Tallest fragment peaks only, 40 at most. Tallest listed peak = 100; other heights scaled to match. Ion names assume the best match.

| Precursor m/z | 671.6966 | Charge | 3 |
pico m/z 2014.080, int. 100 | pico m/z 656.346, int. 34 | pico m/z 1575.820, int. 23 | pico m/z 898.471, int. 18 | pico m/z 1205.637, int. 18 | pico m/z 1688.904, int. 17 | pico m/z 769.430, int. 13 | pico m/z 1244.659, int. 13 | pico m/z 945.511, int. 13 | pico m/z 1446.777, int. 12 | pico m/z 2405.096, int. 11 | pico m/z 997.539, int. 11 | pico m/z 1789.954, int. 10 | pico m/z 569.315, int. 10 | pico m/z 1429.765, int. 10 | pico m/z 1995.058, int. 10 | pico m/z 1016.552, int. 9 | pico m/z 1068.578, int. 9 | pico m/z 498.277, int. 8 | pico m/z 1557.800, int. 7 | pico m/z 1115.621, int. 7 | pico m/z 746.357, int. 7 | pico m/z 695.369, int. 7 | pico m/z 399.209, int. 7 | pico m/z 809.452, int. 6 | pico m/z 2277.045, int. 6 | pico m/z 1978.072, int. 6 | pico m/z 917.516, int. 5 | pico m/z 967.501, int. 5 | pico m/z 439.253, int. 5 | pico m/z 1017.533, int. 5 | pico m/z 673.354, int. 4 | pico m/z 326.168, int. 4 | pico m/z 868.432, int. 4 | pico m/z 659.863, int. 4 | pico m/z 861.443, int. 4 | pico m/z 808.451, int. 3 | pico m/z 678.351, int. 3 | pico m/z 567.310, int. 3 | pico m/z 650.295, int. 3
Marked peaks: y6 at 656.35, y8 at 898.47, y11 at 1205.64, y7 at 769.43, b11 at 1244.66, b8 at 945.51, y13 at 1446.78, y9 at 997.54, y5 at 569.32, b9 at 1016.55, y10 at 1068.58, y4 at 498.28, y14 at 1557.80, b10 at 1115.62, b6 at 695.37, y3 at 399.21, a8 at 917.52, b4-NH3 at 439.25, b3-NH3 at 326.17, y12++ at 659.86, b7 at 808.45, b6-NH3 at 678.35, b5 at 567.31
Possible sequences:
* QLTLE(-h2o)QLHAVEISAVHSR, very likely, 85%
Mods: dehydration on E5; Bond coverage: 12 of 17; Source protein: Tudor-interacting repair regulator protein (Nudt16l1, Q8VHN8); Residues: 116-133; Organism: Mus musculus

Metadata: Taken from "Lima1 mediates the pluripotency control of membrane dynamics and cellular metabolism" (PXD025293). The specimen is from Mus musculus. Experimental condition: treatment: proximity-dependent biotinylation of Lima1 interactors; extract: anti-biotin antibody enrichment of biotinylated peptides. The proteins were cleaved with trypsin. Measured on timsTOF Pro. The peak lists were processed by MaxQuant, which moves fragments of known charge to their 1+ m/z.